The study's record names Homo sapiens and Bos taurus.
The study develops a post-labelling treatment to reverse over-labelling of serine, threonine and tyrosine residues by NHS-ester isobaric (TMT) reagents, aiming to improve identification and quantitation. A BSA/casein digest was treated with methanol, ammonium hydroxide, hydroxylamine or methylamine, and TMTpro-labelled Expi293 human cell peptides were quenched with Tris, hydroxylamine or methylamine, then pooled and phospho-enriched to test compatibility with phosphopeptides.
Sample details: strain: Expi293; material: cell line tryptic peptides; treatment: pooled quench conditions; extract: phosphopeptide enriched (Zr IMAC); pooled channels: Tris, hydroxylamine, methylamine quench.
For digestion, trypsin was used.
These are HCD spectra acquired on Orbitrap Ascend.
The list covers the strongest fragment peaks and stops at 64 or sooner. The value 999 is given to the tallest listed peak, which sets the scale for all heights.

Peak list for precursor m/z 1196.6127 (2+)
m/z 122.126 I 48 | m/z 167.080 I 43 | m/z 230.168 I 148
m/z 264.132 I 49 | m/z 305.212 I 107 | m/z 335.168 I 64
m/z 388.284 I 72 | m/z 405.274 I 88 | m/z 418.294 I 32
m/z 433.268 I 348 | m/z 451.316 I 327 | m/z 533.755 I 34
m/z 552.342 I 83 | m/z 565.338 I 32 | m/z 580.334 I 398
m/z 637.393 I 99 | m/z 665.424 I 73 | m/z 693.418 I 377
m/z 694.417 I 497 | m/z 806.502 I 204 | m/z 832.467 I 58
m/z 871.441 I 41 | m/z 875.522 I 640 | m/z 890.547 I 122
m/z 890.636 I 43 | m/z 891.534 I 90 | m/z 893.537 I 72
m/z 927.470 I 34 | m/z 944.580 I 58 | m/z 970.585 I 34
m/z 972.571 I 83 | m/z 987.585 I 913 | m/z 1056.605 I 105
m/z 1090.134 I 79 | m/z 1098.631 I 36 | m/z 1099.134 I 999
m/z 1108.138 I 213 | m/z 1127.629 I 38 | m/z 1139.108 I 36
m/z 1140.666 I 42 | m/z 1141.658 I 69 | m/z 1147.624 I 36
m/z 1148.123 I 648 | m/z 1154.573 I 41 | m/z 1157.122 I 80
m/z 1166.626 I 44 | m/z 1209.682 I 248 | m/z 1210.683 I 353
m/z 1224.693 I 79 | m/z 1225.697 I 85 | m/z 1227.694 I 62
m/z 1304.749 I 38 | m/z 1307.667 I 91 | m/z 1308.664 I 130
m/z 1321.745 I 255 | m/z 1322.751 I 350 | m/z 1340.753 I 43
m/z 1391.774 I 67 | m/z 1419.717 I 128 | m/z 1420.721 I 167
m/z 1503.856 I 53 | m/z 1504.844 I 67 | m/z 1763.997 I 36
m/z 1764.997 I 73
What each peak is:
451.316 → y1
637.393 → y2
694.417 → y3
987.585 → y6
1154.573 → y7
1419.717 → y10
433.268 → b1
580.334 → b2
693.418 → b3
806.502 → b4
1056.605 → y7-H3PO4
1224.693 → y9-H3PO4
1321.745 → y10-H3PO4
875.522 → b5-H3PO4
972.571 → b6-H3PO4
1140.666 → b8-H3PO4
1307.667 → b9-H3PO4
405.274 → a1
552.342 → a2
665.424 → a3
1147.624 → parent-H3PO4++
305.212 → whole tag
1225.697 → y9-H3PO4 isotope
1308.664 → b9-H3PO4 isotope
1322.751 → y10-H3PO4 isotope
1420.721 → y10 isotope
Potential peptides:
1. [TMTpro]-QFLIS[Phospho]PPAS[Phospho]PPVGWK[TMTpro] (prob. 99%)
Modified residues: a TMTpro tag on the N-terminus, phosphorylation on S5, phosphorylation on S9 and a TMTpro tag on K15
Cleavages seen: 10 of 14
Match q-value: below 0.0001
Observed mass: 2391.211 Da
Order not shown by the fragments: P6-A8, P10-V12